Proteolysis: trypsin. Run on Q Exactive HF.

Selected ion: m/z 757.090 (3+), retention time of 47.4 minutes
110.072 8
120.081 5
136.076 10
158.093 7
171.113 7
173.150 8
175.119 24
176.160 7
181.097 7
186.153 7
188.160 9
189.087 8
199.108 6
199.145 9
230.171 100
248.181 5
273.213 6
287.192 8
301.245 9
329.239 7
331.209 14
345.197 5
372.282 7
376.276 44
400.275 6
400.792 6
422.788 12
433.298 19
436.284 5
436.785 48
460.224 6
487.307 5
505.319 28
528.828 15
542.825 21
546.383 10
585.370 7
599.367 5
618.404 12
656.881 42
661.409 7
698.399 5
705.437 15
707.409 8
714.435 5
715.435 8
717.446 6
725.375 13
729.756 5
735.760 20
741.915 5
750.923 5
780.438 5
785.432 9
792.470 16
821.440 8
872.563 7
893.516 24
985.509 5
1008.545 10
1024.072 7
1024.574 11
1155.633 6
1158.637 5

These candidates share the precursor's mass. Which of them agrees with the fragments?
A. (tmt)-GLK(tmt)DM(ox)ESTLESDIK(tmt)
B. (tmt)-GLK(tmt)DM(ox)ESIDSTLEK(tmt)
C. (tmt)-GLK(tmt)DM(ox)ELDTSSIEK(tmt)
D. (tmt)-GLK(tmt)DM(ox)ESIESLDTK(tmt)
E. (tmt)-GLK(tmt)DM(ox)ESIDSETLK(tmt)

Answer: C ((tmt)-GLK(tmt)DM(ox)ELDTSSIEK(tmt)). Matched b and y fragment ions: 5 for A, 7 for B, 11 for C, 7 for D and 5 for E.

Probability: 99%
Assigned peaks:
| m/z | ion |
|---|---|
| 376.28 | y1+ +K(tmt) |
| 505.32 | y2+ +E |
| 618.40 | y3+ +I |
| 705.44 | y4+ +S |
| 792.47 | y5+ +S |
| 893.52 | y6+ +T |
| 1008.55 | y7+ +D |
| 287.19 | b1+ +(tmt)-G |
| 400.28 | b2+ +L |
| 872.56 | b4+ +K(tmt)D |
| 436.79 | b4++ |
| 487.31 | y2-H2O+ |
| 372.28 | a2+ |
| 735.76 | parent-CH4SO+++ |
| 230.17 | tag ion |